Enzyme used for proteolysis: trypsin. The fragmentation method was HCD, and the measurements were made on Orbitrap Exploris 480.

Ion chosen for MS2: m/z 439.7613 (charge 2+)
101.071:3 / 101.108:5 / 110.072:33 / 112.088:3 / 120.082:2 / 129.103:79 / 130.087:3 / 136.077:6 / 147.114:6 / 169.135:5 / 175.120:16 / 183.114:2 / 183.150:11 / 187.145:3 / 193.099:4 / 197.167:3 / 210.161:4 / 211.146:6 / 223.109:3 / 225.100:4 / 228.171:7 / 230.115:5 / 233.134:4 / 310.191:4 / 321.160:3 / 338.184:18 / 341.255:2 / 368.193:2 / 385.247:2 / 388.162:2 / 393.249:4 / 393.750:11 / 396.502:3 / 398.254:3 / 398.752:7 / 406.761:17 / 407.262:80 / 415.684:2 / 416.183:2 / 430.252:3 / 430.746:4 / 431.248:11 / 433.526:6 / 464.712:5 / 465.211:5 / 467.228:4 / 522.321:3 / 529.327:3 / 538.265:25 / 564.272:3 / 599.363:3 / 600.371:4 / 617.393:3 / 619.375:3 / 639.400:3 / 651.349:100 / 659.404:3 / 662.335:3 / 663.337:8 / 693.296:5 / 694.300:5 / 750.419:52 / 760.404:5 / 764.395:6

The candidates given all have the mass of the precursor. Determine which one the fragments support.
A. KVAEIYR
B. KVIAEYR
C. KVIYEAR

B: KVIAEYR. Matched ions (b and y): 5 for A, 8 for B and 6 for C.

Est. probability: 99%
Annotation:
ion	m/z
y5	651.349
y6	750.419
y4	538.265
y2	338.184
y1	175.120
precursor-NH3²⁺	431.248
b2	228.171
b2-NH3	211.146
immonium Y	136.077
a1	101.108
b2-H2O	210.161
y3	467.228
y2-NH3	321.160
immonium R-NH3	112.088
b3	341.255